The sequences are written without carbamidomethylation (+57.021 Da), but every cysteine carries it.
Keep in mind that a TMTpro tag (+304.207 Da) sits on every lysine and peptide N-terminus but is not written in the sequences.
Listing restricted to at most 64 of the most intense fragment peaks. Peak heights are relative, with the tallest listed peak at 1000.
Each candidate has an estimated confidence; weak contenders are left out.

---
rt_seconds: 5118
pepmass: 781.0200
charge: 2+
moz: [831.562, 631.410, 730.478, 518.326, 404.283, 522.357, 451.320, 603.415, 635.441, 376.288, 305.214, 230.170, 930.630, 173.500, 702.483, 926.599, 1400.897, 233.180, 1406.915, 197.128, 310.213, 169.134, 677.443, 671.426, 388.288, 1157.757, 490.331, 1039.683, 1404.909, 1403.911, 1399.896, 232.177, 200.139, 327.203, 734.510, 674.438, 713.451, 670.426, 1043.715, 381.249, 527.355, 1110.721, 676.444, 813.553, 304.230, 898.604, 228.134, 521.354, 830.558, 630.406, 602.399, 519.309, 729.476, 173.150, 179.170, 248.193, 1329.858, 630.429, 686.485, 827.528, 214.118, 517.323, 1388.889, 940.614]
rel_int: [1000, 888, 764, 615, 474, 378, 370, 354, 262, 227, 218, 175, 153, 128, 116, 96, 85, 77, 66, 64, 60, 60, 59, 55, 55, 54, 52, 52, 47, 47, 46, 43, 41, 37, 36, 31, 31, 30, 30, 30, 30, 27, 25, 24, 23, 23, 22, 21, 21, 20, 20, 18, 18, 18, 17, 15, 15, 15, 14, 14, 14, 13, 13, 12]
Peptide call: VNIVPVIAK
Probability correct: 99%
Chemical formula: C61[13C]14H131N13[15N]4O17
Error: -0.4 ppm
Backbone bonds with an ion: 8 of 8
Observed mass: 1560.025 Da
Peak labels: 451.320 y1 +K, 522.357 y2 +A, 635.441 y3 +I, 734.510 y4 +V, 831.562 y5 +P, 930.630 y6 +V, 1043.715 y7 +I, 1157.757 y8 +N, 404.283 b1 +V, 518.326 b2 +N, 631.410 b3 +I, 730.478 b4 +V, 827.528 b5 +P, 926.599 b6 +V, 1039.683 b7 +I, 1110.721 b8 +A, 713.451 b4-NH3, 376.288 a1, 490.331 a2, 603.415 a3, 702.483 a4, 898.604 a6, 169.134 internal VP-CO, 197.128 internal VP, 200.139 internal NI-CO, 228.134 internal NI, 310.213 internal IVP, 327.203 internal NIV, 381.249 internal PVIA, 305.214 tag ion

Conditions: The sample is from Rattus norvegicus. Conditions of this sample: material: whole brain. Peptides were generated by digestion with trypsin. Fragmentation was carried out by HCD, with Orbitrap Fusion as the instrument.